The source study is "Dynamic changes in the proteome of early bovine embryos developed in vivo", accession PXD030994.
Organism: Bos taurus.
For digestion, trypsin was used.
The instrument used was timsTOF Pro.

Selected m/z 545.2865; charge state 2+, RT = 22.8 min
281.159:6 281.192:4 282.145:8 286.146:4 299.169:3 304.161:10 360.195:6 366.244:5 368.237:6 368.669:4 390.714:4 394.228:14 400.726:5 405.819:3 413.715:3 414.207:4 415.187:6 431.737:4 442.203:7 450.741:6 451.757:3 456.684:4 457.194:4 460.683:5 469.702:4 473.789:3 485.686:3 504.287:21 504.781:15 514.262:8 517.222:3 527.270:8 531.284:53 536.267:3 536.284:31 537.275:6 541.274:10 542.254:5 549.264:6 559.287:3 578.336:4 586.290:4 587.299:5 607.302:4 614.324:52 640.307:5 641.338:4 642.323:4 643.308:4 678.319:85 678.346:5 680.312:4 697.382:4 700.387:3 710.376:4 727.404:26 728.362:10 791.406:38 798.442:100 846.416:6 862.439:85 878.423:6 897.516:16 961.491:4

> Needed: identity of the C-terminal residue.
Arginine, written R.

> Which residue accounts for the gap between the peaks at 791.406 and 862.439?
Subtraction gives 71.033, which matches the residue mass of alanine (A) (71.037).

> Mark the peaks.
y2 304.161, y4 531.284, y5 678.319, y6 791.406, y7 862.439, b3 299.169, b5 559.287, y2-H2O 286.146, y3-H2O 414.207, y3-NH3 415.187, y4-NH3 514.262, y5-CH4SO 614.324, y6-CH4SO 727.404, y7-CH4SO 798.442, b3-H2O 281.159, b3-NH3 282.145, b5-H2O 541.274, precursor-H2O++ 536.284, LM[Oxidation]V internal 360.195

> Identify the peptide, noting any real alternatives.
1) QVALM[Oxidation]VQER (confidence 99%)

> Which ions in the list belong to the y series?
y2, y4, y5, y6 and y7.

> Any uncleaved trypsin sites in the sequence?
The peptide contains none.

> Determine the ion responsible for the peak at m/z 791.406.
The signal at m/z 791.406 is annotated y6: the last 6 residues (LMVQER), charge 1+.